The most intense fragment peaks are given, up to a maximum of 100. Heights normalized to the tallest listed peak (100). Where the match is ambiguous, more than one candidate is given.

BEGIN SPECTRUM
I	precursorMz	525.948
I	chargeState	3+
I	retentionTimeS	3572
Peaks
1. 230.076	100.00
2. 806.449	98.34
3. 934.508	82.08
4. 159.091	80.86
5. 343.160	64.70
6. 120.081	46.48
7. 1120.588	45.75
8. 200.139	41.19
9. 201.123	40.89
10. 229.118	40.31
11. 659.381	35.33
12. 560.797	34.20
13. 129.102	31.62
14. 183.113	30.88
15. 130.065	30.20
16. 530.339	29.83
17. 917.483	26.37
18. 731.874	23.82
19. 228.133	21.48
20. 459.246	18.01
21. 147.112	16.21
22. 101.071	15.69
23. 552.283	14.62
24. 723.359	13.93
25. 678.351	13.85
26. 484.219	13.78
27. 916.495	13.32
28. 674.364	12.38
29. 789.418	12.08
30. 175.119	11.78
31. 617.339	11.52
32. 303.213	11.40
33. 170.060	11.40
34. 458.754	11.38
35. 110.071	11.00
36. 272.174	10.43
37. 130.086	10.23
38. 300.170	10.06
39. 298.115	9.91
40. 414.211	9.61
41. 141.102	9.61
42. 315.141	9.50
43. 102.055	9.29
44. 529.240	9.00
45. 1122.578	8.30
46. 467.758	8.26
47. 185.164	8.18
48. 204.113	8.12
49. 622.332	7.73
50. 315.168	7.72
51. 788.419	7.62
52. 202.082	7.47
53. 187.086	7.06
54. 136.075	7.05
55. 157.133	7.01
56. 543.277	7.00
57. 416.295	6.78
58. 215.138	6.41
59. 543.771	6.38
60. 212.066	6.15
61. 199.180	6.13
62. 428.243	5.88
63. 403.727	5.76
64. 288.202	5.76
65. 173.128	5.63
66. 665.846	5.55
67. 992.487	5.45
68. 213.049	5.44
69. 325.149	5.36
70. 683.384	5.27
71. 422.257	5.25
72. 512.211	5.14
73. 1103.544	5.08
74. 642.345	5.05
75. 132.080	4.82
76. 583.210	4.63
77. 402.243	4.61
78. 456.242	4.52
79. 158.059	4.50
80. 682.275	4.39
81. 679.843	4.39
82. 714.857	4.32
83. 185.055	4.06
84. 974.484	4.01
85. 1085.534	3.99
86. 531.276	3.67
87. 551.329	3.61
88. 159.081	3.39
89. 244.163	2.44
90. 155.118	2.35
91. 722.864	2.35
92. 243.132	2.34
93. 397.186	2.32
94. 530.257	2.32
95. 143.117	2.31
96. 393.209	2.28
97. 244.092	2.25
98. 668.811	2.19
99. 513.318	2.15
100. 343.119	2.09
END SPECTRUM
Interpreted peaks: 101.071 Q immonium | 102.055 E immonium | 120.081 F immonium | 129.102 y(1)-H2O | 130.086 y(1)-NH3 | 147.112 y(1) | 159.091 W immonium | 200.139 y(3)-NH3^2 | 201.123 a(2) | 202.082 int DN-CO | 228.133 int NL | 229.118 b(2) | 230.076 int DN | 244.092 int EN | 272.174 int LW-CO | 300.170 int LW | 303.213 y(2) | 315.141 int WQ | 315.168 a(3) | 325.149 b(3)-H2O | 343.160 b(3) | 403.727 y(6)^2 | 414.211 int NLW | 416.295 y(3) | 456.242 b(4) | 458.754 y(7)-H2O^2 | 459.246 y(7)-NH3^2 | 467.758 y(7)^2 | 513.318 y(4)-NH3 | 529.240 int DNLW | 530.339 y(4) | 552.283 y(8)-NH3^2 | 560.797 y(8)^2 | 617.339 y(9)^2 | 659.381 y(5) | 665.846 y(10)-NH3^2 | 674.364 y(10)^2 | 722.864 y(11)-H2O^2 | 723.359 y(11)-NH3^2 | 731.874 y(11)^2 | 788.419 precursor^2 | 789.418 y(6)-NH3 | 806.449 y(6) | 916.495 y(7)-H2O | 917.483 y(7)-NH3 | 934.508 y(7) | 1120.588 y(8)
Peptide: IDNLWQFENLRK
Certainty: very strong
Modifications: none; Monoisotopic mass: 1574.8205 Da; Share of listed intensity explained: 76%; Cleavages seen: 11 of 11; Source protein: Dynein regulatory complex subunit 3 (DRC3, Q9H069); Measured neutral mass: 1574.822 Da

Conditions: The specimen is from Homo sapiens. Sample details: material: ejaculated spermatozoa. Proteolysis: trypsin. The technique used to fragment the peptides was HCD.